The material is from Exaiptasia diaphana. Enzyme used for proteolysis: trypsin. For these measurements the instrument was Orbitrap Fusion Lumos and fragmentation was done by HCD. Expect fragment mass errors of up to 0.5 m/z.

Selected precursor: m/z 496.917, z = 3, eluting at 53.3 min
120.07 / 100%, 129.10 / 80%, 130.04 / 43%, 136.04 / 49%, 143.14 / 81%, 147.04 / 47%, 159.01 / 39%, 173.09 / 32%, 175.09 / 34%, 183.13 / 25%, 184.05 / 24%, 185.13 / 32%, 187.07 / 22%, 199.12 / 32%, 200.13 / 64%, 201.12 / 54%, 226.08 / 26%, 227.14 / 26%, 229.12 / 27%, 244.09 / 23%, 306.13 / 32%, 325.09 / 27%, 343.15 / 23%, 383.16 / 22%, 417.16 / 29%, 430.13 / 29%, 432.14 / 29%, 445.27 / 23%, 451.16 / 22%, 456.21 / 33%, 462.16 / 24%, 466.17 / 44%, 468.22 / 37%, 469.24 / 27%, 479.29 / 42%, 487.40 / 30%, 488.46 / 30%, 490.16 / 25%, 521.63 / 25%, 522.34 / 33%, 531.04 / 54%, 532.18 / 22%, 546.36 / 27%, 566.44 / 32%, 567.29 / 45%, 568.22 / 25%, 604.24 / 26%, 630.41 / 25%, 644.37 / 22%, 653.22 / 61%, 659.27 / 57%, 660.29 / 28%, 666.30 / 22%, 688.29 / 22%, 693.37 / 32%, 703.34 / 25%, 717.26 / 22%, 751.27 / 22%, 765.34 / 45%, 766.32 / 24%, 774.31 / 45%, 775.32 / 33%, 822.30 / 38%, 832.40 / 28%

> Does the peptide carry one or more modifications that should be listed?
None to report.

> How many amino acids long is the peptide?
The peptide has 12 residues.

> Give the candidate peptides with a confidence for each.
NNEAEVEEWLKK (0.99)

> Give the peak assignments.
{"147.04": "y1", "703.34": "y5", "832.40": "y6", "417.16": "y6(2+)", "466.17": "y7(2+)", "531.04": "y8(2+)", "566.44": "y9(2+)", "688.29": "y11(2+)", "229.12": "b2", "129.10": "y1-18", "159.01": "immonium W"}

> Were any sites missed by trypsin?
No cut occurred after K11, so the count is 1.

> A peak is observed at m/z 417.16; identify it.
The signal at m/z 417.16 corresponds to y6(2+), namely the last 6 residues (EEWLKK), charge 2+.

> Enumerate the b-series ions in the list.
b2.